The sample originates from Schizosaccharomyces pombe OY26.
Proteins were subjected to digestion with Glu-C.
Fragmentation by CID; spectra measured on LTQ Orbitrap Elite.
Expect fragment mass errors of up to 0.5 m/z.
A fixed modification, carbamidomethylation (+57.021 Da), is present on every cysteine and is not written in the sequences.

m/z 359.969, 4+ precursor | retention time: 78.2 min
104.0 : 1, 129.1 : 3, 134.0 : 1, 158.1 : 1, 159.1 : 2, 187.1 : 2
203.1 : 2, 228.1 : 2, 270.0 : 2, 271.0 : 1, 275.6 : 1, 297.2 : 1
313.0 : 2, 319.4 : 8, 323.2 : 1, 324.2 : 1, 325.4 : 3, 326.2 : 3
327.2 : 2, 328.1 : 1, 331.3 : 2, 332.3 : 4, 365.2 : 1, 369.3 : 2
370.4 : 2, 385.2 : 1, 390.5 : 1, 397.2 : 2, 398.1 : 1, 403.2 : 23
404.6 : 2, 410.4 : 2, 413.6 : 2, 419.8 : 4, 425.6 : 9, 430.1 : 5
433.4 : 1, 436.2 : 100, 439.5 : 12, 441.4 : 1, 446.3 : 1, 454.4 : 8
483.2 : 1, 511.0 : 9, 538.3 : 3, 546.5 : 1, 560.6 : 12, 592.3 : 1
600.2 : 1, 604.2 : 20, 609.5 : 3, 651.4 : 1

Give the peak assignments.
y4 = 538.3; y7^2+ +KKL = 454.4; y8^2+ +L = 511.0; y9^2+ +V = 560.6; y10^2+ +S = 604.2; y10^3+ = 403.2; y11^3+ +V = 436.2; a2 = 203.1

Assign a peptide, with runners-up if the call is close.
MVSVLKKLLKYD (99%)

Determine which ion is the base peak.
The signal at m/z 436.2 corresponds to y11^3+, namely the last 11 residues (VSVLKKLLKYD), charge 3+.